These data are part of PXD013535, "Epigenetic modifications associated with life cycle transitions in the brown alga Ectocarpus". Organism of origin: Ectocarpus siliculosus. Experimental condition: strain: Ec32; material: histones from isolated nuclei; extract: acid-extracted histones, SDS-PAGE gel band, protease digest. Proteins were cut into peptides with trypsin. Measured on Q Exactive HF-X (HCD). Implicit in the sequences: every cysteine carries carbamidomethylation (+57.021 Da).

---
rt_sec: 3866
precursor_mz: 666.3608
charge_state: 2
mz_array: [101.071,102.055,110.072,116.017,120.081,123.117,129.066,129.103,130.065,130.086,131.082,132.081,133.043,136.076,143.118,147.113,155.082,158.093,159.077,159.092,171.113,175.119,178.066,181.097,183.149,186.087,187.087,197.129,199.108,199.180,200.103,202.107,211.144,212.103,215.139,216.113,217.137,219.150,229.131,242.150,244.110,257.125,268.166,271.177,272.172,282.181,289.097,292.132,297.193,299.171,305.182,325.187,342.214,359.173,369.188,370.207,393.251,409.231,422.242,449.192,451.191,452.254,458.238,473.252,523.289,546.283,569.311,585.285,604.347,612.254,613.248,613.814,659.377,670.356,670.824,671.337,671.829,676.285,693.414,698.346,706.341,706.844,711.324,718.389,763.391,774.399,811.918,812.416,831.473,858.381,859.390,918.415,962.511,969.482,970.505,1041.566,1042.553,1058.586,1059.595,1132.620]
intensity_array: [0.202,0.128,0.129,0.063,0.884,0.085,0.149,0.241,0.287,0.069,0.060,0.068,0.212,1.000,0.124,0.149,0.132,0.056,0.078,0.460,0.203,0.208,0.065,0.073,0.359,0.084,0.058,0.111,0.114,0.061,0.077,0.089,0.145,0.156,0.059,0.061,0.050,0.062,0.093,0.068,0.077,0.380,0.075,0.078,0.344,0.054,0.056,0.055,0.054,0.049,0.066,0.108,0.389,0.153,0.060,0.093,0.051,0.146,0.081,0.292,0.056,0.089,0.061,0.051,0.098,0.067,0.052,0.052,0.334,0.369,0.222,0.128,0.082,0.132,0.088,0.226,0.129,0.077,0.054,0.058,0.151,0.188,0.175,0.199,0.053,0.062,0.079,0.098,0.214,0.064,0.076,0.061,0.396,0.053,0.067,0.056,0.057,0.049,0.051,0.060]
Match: AGAGIMLNPNFVK
ID confidence: very high
PTMs: none; Monoisotopic mass: 1330.7067 Da; Precursor error: +0.2 ppm; Source protein: Glyceraldehyde-3-phosphate dehydrogenase (GAP, D7FSU9); Residues: 340-352; Cleavage: one end was not made by the enzyme; Order taken from the database: A1-G2, P9-N10, F11-V12
Identified fragments: 101.071 is a2 | 120.081 is F immonium | 129.066 is b2 | 129.103 is y1-H2O | 130.086 is y1-NH3 | 147.113 is y1 | 186.087 is GAG internal | 200.103 is b3 | 229.131 is a4 | 242.150 is AGI internal | 257.125 is b4 | 299.171 is GAGI internal | 325.187 is LNP internal | 342.214 is a5 | 359.173 is MLN internal | 370.207 is b5 | 393.251 is y3 | 458.238 is PNFV internal | 473.252 is y8-NH3 2+ | 604.347 is y5 | 718.389 is y6 | 831.473 is y7 | 962.511 is y8 | 1132.620 is y10